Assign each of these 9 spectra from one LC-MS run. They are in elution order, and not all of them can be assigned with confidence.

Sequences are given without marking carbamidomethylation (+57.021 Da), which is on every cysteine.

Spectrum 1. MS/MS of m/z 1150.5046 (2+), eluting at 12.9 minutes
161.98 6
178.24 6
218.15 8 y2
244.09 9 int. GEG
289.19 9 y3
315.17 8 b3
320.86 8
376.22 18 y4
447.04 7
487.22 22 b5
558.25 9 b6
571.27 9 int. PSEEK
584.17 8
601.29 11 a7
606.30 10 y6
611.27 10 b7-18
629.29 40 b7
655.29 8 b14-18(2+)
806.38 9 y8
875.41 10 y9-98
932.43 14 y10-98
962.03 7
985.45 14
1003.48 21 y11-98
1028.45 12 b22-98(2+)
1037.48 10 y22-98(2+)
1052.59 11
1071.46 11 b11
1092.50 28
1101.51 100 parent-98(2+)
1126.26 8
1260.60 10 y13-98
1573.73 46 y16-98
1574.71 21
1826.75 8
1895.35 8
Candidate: KGEGDAAPSEEKAGS(ph)AETESAAK
Probability: 90%
Not ruled out: KGEGDAAPSEEKAGSAET(ph)ESAAK [5%]
Elemental formula: C89H147N26O43P | Calculated mass: 2298.9853 Da | Protein match: Neuromodulin (Gap43, P06837) | Protein positions: 114-136 | Measured neutral mass: 2298.995 Da | Residues whose order the peaks leave open: K1-E3, G4-D5, P8-E11, K12-S15, A16-E17, T18-E19, A22-K23

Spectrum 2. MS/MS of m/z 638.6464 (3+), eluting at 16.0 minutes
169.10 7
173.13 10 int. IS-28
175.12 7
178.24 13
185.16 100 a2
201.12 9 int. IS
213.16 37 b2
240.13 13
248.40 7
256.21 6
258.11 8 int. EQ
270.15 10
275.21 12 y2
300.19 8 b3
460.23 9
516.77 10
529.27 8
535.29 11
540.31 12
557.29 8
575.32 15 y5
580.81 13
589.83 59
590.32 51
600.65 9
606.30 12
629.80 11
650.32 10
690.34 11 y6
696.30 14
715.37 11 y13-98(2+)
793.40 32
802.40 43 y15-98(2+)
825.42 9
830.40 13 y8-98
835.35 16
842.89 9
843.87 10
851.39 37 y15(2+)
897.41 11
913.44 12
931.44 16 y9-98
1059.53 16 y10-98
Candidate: VISSIEQKTS(ph)ADGNEKK
Probability: 90%
Not ruled out: VISSIEQKT(ph)SADGNEKK [10%]
Elemental formula: C76H133N22O33P | Calculated mass: 1912.9143 Da | Protein match: 14-3-3 protein gamma (Ywhag, P61982) | Protein positions: 62-78 | Measured neutral mass: 1912.917 Da | Residues whose order the peaks leave open: V1-I2, S4-A11, G13-E15

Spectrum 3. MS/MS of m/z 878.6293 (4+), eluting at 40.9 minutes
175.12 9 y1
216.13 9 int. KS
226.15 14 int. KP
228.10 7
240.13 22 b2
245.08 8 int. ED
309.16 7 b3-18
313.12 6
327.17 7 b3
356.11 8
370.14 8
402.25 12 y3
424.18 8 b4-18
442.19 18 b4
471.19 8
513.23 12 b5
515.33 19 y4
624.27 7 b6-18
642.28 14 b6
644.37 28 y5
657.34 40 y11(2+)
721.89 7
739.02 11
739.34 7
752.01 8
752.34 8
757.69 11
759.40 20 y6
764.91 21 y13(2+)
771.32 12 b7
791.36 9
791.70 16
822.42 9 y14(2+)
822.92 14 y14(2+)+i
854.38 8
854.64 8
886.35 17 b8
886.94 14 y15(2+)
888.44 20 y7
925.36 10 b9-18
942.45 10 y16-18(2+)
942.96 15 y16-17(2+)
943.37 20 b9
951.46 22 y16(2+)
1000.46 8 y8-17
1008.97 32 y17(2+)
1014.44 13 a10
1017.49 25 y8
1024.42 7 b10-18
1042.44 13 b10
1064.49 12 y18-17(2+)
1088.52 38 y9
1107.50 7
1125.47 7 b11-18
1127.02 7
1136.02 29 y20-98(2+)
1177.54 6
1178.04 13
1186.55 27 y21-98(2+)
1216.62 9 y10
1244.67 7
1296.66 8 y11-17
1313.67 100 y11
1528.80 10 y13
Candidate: (pyro)-QKSDAEEDGVTGS(ph)QDEEDSKPKAEEDEILNR
Probability: 95%
Elemental formula: C138H220N39O66P | Calculated mass: 3510.4795 Da | Protein match: Calnexin (Canx, P35564) | Protein positions: 551-581 | Measured neutral mass: 3510.488 Da | Residues whose order the peaks leave open: Q1-K2, T11-Q14, S19-K20, L29-N30

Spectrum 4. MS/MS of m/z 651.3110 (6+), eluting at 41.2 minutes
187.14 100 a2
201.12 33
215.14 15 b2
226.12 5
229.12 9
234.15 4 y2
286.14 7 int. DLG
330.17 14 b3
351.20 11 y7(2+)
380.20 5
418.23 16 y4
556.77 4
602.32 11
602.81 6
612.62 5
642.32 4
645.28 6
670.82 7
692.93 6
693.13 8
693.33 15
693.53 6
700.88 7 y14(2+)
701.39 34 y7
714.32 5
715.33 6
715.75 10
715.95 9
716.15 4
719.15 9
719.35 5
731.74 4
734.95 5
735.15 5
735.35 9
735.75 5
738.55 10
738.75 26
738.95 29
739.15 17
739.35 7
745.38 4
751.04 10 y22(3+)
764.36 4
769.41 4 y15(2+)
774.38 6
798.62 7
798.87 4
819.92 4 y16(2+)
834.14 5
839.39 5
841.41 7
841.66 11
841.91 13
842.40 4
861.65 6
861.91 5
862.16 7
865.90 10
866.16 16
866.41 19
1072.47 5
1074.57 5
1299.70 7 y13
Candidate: TIDLGAAAHYTGDKAS(ph)PDQNASTHTPQSSAKPSVPSSK
Probability: 55%
Not ruled out: TIDLGAAAHY(ph)TGDKASPDQNASTHTPQSSAKPSVPSSK [20%]; TIDLGAAAHYTGDKASPDQNAS(ph)THTPQSSAKPSVPSSK [5%]
Protein match: Clathrin interactor 1 (Clint1, Q99KN9) | Protein positions: 292-329 | Measured neutral mass: 3901.822 Da

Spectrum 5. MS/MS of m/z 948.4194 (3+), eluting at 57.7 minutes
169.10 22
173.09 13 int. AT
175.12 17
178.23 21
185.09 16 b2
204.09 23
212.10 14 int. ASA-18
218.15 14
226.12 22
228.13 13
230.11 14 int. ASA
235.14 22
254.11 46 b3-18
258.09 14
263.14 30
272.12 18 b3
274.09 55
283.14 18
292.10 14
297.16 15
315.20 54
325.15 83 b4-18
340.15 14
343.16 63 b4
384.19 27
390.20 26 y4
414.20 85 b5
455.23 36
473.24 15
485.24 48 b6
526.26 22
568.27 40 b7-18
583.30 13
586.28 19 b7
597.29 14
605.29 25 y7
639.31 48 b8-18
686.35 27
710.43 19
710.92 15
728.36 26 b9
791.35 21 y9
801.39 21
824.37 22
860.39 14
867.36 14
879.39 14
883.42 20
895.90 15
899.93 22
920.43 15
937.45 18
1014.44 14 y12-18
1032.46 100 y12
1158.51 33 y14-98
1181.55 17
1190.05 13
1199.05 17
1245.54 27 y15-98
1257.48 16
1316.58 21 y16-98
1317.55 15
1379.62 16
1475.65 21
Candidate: (ac)-AASAAATAAASAATAASAASGS(ph)PGSGEGSAGGEK
Probability: 75%
Not ruled out: (ac)-AASAAATAAAS(ph)AATAASAASGSPGSGEGSAGGEK [10%]
Protein match: Transcription intermediary factor 1-beta (Trim28, Q62318) | Protein positions: 2-35 | Measured neutral mass: 2842.236 Da

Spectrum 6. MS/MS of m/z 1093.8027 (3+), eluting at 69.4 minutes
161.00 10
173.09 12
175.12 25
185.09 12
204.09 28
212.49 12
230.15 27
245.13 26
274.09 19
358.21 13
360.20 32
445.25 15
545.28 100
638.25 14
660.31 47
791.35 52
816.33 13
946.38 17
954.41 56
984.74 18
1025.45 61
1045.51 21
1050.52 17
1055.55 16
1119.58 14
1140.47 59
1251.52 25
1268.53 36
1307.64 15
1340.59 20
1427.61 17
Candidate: none found
Measured neutral mass: 3278.386 Da

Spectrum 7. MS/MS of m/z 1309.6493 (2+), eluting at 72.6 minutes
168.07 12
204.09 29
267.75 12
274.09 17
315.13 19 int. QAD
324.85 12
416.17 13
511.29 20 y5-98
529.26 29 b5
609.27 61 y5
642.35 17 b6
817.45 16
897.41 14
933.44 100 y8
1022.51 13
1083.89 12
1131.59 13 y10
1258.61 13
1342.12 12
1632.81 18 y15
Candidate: LTQADISEQPAMTTVVPQVPTS(ph)PK
Probability: 75%
Not ruled out: LTQADISEQPAMTTVVPQVPT(ph)SPK [15%]
Protein match: Ras association (RalGDS/AF-6) and pleckstrin homology domains 1 (Raph1, F2Z3U3) | Protein positions: 1148-1171 | Measured neutral mass: 2617.284 Da

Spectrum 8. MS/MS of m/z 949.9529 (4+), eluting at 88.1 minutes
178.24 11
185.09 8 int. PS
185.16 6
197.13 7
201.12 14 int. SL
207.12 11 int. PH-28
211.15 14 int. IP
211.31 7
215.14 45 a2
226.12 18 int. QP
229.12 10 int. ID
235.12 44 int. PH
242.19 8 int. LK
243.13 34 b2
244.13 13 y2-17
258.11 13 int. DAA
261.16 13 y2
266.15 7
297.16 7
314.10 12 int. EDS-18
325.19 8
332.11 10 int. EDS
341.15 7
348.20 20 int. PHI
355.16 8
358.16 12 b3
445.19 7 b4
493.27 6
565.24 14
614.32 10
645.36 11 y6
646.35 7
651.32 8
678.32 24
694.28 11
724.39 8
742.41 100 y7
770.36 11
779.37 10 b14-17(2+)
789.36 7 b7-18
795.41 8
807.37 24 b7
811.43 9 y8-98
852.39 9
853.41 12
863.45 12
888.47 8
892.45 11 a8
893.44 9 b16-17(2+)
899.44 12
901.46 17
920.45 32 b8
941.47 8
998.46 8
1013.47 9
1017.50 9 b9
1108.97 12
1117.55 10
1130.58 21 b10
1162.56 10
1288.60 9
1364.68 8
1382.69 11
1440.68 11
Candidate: IEDSQPHIPLIDDTDLEEDAALKQNSS(ph)PPSSLNK
Probability: 80%
Not ruled out: IEDSQPHIPLIDDTDLEEDAALKQNS(ph)SPPSSLNK [5%]
Protein match: Plasma membrane calcium-transporting ATPase 2 (Atp2b2, Q9R0K7) | Protein positions: 1130-1163 | Measured neutral mass: 3795.782 Da

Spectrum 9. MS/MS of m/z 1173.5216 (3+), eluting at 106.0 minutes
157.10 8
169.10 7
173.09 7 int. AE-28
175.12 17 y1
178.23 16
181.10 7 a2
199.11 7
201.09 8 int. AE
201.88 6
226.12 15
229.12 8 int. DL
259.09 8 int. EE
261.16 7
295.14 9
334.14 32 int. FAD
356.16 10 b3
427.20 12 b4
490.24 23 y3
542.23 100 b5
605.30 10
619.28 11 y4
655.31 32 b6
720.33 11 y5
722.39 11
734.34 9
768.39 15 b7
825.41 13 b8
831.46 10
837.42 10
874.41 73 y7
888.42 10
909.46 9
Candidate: (pyro)-QPFADLIGYVAAEEAFVNDIDESS(ph)PGTEWER
Probability: 75%
Not ruled out: (pyro)-QPFADLIGYVAAEEAFVNDIDES(ph)SPGTEWER [15%]
Protein match: Clathrin light chain A (Clta, O08585) | Protein positions: 170-200 | Measured neutral mass: 3517.543 Da

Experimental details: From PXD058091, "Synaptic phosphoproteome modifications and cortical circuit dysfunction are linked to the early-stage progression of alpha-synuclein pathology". Sample source (organism): Mus musculus. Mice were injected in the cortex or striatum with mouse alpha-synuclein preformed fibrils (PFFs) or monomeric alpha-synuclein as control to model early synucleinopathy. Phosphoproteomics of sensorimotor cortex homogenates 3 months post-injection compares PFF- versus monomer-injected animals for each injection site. Experimental condition: strain: C57; material: sensorimotor cortex homogenate; treatment: monomeric alpha-synuclein (control); time: 3 months post-injection; extract: phosphopeptide enrichment (PolyMAC). The enzyme used for digestion was trypsin. Instrument: Orbitrap Fusion Lumos; fragmentation: HCD.